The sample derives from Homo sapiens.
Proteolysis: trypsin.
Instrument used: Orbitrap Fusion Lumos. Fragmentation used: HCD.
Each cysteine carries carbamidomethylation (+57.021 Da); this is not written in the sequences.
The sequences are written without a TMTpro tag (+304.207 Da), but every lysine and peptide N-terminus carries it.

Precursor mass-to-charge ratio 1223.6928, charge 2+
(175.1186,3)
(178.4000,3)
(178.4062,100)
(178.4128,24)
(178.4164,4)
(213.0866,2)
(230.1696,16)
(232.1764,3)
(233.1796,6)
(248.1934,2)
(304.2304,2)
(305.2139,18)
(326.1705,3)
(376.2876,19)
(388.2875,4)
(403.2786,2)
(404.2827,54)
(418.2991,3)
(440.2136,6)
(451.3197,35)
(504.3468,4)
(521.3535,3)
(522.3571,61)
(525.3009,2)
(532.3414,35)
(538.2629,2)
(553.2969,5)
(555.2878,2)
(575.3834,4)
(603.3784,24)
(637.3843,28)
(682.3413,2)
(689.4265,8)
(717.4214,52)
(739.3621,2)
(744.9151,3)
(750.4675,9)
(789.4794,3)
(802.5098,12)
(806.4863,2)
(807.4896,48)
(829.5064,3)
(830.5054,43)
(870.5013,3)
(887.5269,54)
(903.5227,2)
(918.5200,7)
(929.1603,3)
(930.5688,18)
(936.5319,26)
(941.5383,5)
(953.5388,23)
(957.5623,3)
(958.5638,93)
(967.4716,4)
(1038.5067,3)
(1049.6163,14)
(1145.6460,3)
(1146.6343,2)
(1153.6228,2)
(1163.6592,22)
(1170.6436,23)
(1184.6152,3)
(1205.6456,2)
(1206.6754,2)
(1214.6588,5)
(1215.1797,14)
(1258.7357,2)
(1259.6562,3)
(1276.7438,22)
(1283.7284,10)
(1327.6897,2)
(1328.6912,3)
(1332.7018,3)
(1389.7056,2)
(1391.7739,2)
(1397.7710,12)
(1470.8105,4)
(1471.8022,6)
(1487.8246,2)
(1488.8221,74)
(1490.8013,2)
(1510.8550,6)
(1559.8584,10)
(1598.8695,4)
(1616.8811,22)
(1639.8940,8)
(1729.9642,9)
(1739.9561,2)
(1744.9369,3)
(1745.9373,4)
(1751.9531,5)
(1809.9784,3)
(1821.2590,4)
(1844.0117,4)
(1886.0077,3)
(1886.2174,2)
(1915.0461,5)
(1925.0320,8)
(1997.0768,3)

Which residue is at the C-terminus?
Lysine, i.e. K.

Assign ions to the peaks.
451.3197 [y1+ +K], 522.3571 [y2+ +A], 637.3843 [y3+ +D], 750.4675 [y4+ +L], 807.4896 [y5+ +G], 936.5319 [y6+ +E], 1049.6163 [y7+ +I], 1163.6592 [y8+ +N], 1276.7438 [y9+ +I], 1391.7739 [y10+ +D], 1488.8221 [y11+ +P], 744.9151 [y11++], 1559.8584 [y12+ +A], 1616.8811 [y13+ +G], 1729.9642 [y14+ +L], 1844.0117 [y15+ +N], 1915.0461 [y16+ +A], 404.2827 [b1+ +V], 532.3414 [b2+ +Q], 603.3784 [b3+ +A], 717.4214 [b4+ +N], 830.5054 [b5+ +L], 887.5269 [b6+ +G], 958.5638 [b7+ +A], 1170.6436 [b9+ +PD], 1283.7284 [b10+ +I], 1397.7710 [b11+ +N], 1510.8550 [b12+ +I], 1639.8940 [b13+ +E], 1925.0320 [b16+ +GLD], 789.4794 [y5-H2O+], 918.5200 [y6-H2O+], 1145.6460 [y8-H2O+], 1146.6343 [y8-NH3+], 1258.7357 [y9-H2O+], 1470.8105 [y11-H2O+], 1471.8022 [y11-NH3+], 1598.8695 [y13-H2O+], 870.5013 [b6-NH3+], 941.5383 [b7-NH3+], 1153.6228 [b9-NH3+], 376.2876 [a1+], 504.3468 [a2+], 575.3834 [a3+], 689.4265 [a4+], 802.5098 [a5+], 930.5688 [a7+], 1215.1797 [parent-NH3++], 213.0866 [int PD], 326.1705 [int PDI], 440.2136 [int PDIN], 553.2969 [int PDINI], 682.3413 [int PDINIE], 305.2139 [cleaved tag]

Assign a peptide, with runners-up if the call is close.
VQANLGAPDINIEGLDAK
How sure: 99%

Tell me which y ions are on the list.
y1, y2, y3, y4, y5, y6, y7, y8, y9, y10, y11, y12, y13, y14, y15 and y16.

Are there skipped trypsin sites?
None present.